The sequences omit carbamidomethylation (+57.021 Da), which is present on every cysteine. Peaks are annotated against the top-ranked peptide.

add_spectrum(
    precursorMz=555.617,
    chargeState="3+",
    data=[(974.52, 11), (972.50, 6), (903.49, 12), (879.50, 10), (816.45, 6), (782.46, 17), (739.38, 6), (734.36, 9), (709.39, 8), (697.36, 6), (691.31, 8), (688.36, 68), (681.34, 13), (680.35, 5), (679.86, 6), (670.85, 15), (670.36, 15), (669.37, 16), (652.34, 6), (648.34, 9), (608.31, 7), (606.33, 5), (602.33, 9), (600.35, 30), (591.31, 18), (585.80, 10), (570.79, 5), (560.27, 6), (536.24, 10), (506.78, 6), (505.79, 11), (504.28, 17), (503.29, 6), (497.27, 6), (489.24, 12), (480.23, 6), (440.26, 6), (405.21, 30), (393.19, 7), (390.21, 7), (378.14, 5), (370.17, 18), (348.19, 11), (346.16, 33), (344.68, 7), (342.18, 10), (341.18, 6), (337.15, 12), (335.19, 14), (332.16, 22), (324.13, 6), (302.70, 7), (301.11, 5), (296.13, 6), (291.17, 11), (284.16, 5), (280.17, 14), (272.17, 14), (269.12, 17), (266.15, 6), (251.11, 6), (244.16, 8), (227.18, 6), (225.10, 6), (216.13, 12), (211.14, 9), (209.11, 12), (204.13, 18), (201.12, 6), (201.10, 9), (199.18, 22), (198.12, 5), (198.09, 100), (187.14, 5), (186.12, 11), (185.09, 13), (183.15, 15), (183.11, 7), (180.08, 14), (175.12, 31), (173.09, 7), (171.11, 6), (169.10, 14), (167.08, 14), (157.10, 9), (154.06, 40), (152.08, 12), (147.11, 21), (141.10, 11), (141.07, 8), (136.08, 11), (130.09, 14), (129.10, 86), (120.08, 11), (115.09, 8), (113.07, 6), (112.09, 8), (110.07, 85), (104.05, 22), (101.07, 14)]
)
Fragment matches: H immonium 110.07; a2 113.07; y1-H2O 129.10; y1-NH3 130.09; b2 141.07; y1 147.11; int. VG 157.10; int. PS-H2O 167.08; int. AT 173.09; b3-H2O 180.08; int. PS 185.09; y2-H2O 186.12; b3 198.09; int. SK-H2O 198.12; y2 204.13; int. SK 216.13; int. SH 225.10; b4-H2O 251.11; int. PSV-H2O 266.15; b4 269.12; int. PSV 284.16; y3 291.17; int. SHA 296.13; b8-H2O++ 337.15; y8++ 344.68; b8++ 346.16; y4 348.19; b5 370.17; int. PSHA 393.19; y5 405.21; b11++ 489.24; y6 504.28; b7-H2O 536.24; y7 591.31; int. PSHASK 608.31; y14++ 648.34; y8 688.36; y9 816.45; y10 903.49; y11 974.52
Best match: T[Dehydrated]GGATPSHASKPSVGGSGK [probable, 85%] / other [outside chance, 15%]
Modifications: dehydration on T1
Elemental formula: C69H113N23O25
Monoisotopic mass: 1663.8278 Da
Intensity explained: 54%
Backbone bonds with an ion: 15 of 18
Protein's organism: Neurospora crassa
Residues the ladder does not order: T1-G2, P6-H8

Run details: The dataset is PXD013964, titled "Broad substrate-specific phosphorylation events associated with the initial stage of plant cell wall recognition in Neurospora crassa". The analysed material came from Neurospora crassa. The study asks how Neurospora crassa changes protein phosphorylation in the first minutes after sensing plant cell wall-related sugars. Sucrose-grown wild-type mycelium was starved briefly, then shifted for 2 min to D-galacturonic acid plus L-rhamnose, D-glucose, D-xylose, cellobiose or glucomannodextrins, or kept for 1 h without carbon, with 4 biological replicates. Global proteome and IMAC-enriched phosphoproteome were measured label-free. The sample: strain: FGSC 2489; genotype: wild type; medium: Vogel's salts, pre-grown on 2% sucrose; treatment: cellobiose; dose: 0.5%; time: 2 minute; extract: IMAC phosphopeptide enrichment. Digestion protease: trypsin. Instrument of acquisition: Q Exactive.